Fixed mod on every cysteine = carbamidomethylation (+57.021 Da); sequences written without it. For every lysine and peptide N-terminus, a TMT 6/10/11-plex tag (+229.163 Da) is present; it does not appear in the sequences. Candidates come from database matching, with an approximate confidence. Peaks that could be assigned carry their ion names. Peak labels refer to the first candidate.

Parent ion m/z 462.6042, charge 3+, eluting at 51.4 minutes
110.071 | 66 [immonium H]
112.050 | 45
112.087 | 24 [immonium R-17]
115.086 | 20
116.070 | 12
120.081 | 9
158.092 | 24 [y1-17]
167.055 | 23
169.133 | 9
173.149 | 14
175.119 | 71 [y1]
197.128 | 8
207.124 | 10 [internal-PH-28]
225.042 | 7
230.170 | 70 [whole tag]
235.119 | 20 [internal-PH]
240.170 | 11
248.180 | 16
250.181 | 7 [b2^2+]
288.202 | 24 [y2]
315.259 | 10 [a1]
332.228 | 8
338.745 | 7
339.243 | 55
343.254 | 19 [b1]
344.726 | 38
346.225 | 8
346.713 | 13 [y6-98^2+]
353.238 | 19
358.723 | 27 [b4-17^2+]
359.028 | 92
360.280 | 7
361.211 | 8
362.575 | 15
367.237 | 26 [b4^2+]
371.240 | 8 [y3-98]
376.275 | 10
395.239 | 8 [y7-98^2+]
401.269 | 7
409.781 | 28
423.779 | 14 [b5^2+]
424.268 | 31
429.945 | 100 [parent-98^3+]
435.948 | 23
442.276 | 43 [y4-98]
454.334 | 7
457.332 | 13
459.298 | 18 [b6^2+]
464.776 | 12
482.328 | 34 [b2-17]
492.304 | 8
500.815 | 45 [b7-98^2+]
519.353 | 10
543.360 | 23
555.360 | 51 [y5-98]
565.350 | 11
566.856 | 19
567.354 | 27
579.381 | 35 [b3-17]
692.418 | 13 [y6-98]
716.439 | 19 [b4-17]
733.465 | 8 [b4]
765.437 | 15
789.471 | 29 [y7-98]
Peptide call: IRPHIAT[Phospho]LR
Estimated probability: 99%
Runners-up: none found
Elemental formula: C56[13C]4H106N18[15N]O16P; Calculated mass: 1384.7907 Da; Bonds covered: 7 of 8; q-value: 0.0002; From protein: Pumilio homolog 1 (PUM1, Q14671); Residues whose order the peaks leave open: P3-H4

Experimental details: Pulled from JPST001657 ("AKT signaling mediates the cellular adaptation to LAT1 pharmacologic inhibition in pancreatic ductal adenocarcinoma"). The sample material stems from Homo sapiens. Proteins were digested with trypsin. MS used: Q Exactive.